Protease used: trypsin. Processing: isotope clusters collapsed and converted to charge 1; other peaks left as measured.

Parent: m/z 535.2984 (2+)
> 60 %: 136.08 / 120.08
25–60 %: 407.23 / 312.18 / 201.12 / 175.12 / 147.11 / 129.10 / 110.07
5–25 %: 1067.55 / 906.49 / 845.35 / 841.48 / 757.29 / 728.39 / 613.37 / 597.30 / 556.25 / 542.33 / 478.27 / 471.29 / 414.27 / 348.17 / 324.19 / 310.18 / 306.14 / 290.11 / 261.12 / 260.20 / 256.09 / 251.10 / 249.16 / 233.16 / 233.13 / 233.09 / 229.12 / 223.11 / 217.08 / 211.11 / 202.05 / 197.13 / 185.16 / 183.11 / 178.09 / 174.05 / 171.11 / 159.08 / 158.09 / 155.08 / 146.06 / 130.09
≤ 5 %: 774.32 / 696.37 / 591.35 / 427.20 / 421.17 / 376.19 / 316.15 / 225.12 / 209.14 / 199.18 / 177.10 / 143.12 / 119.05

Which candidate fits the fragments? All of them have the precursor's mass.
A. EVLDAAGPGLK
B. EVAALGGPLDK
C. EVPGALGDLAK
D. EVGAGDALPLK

Result: A, EVLDAAGPGLK. Number of matched b and y ions: 9 for A, 3 for B, 3 for C and 4 for D.

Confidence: 0.99
Labelled peaks:
- 129.10: y1-H2O
- 130.09: y1-NH3
- 147.11: y1
- 201.12: a2
- 211.11: b2-H2O
- 229.12: b2
- 260.20: y2
- 324.19: b3-H2O
- 414.27: y4
- 471.29: y5
- 542.33: y6
- 613.37: y7
- 728.39: y8
- 841.48: y9